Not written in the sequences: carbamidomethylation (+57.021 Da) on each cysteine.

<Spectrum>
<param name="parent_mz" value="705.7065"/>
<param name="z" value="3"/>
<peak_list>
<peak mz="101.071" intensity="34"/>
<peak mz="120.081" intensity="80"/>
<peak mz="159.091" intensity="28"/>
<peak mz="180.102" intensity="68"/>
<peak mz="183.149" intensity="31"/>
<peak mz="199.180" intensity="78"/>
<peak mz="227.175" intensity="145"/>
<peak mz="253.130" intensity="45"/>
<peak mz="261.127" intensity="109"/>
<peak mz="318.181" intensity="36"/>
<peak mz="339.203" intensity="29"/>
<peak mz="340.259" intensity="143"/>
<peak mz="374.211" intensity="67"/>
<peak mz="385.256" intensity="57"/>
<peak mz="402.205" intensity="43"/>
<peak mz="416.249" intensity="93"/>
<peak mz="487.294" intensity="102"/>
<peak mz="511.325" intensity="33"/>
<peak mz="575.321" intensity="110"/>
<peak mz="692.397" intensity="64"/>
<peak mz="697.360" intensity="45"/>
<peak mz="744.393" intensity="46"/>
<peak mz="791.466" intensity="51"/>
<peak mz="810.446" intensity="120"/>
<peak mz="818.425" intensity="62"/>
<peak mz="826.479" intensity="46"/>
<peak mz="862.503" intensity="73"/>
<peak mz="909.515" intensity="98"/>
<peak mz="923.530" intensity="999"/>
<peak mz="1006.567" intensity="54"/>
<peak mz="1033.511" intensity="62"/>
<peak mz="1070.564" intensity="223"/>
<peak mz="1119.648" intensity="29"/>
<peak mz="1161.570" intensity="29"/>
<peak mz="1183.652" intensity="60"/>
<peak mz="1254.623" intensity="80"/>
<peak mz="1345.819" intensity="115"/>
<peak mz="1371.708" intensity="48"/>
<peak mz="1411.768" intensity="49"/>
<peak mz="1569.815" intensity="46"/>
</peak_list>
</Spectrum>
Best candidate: LGFVEPTPIQSQGWPM[Oxidation]ALK [0.90]
Modifications: oxidation on M16
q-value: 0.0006
Measured neutral mass: 2114.098 Da
Residues the ladder does not order: L1-F3, V4-E5, P6-T7, P8-I9, S11-Q12, G13-W14, P15-K19
Fragment matches: 575.32 y5; 818.43 y7; 1033.51 y9; 1161.57 y10; 1371.71 y12; 1569.82 y14; 318.18 b3; 744.39 b7; 511.33 y5-CH4SO; 101.07 immonium Q; 120.08 immonium F; 159.09 immonium W

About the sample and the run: In terms of species, the sample is from Nicotiana benthamiana. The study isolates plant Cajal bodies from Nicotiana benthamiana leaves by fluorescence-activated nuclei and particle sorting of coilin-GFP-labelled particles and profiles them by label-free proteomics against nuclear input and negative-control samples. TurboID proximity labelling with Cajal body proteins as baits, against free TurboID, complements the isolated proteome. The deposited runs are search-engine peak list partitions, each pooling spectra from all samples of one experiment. Sample details: material: leaf nuclear fractions and isolated Cajal bodies; extract: fluorescence-activated sorted nuclei and particles, crosslink reversed; method: label-free, Orbitrap Exploris 480, top20 HCD; pooled peak list. The enzyme used for digestion was trypsin. Processing: isotope clusters collapsed and converted to charge 1; other peaks left as measured.